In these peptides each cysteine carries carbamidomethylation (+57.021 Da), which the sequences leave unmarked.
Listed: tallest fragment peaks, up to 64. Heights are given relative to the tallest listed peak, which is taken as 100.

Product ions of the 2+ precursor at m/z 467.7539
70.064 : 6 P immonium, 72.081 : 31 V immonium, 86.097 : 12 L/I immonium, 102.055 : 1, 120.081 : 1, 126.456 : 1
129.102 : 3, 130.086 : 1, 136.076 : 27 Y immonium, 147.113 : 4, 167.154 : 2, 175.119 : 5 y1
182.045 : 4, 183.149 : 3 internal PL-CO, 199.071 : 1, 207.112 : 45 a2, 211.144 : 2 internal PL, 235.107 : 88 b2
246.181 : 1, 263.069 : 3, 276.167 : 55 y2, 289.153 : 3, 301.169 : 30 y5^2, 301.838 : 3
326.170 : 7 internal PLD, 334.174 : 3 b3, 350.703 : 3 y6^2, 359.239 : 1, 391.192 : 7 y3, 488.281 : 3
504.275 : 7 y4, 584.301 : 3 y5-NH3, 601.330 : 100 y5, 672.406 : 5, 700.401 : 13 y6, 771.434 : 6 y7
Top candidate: YAVPLDTR (99%)
Modified residues: none
Molecular formula: C42H67N11O13
Theoretical neutral mass: 933.4920 Da
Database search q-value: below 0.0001
Protein match: Glutaminase GtaA (SMACR_06286, A0A8S8ZZ04)
Taxon: Sordaria macrospora
Neutral mass: 933.493 Da
Stretches of unproven order: none

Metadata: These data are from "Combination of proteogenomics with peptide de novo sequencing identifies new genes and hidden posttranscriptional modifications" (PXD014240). The sample comes from Sordaria macrospora. Experimental condition: strain: R19027 (wild type); genotype: wild type; genome: PRJNA391581; material: mycelium; time: 7 days; medium: BMM liquid medium; method: trypsin digestion, pH 8. Protein cleavage by trypsin.